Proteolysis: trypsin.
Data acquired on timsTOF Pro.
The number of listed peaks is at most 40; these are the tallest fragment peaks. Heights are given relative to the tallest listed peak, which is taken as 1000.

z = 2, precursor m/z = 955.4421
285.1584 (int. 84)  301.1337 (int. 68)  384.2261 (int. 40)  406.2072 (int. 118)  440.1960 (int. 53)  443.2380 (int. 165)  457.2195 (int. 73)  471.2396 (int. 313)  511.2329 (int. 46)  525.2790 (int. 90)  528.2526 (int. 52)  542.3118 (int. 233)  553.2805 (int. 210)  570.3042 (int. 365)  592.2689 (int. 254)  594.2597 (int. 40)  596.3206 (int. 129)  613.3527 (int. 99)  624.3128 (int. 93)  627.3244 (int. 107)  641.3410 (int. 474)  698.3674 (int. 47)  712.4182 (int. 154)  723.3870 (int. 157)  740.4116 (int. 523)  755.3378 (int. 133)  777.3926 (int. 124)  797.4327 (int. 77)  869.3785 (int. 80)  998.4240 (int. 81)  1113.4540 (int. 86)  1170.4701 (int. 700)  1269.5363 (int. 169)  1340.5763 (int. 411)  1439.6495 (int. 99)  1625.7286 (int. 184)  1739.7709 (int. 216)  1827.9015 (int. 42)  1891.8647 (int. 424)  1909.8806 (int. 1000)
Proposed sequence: GINWVAVGDENYGEGSSR [firm]
Molecular formula: C81H120N24O30; Calculated monoisotopic mass: 1908.8602 Da; Intensity explained: 82%; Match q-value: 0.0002; Neutral mass: 1908.870 Da
Fragment assignments: {"b3": 285.1584, "internal-NW": 301.1337, "y4": 406.2072, "b4": 471.2396, "a5": 542.3118, "b5-NH3": 553.2805, "b5": 570.3042, "y6": 592.2689, "a6": 613.3527, "b6-NH3": 624.3128, "b6": 641.3410, "a7": 712.4182, "b7-NH3": 723.3870, "b7": 740.4116, "y7": 755.3378, "b8": 797.4327, "y8": 869.3785, "y9": 998.4240, "y10": 1113.4540, "y11": 1170.4701, "y12": 1269.5363, "y13": 1340.5763, "y14": 1439.6495, "y15": 1625.7286, "y16": 1739.7709, "prec": 1909.8806}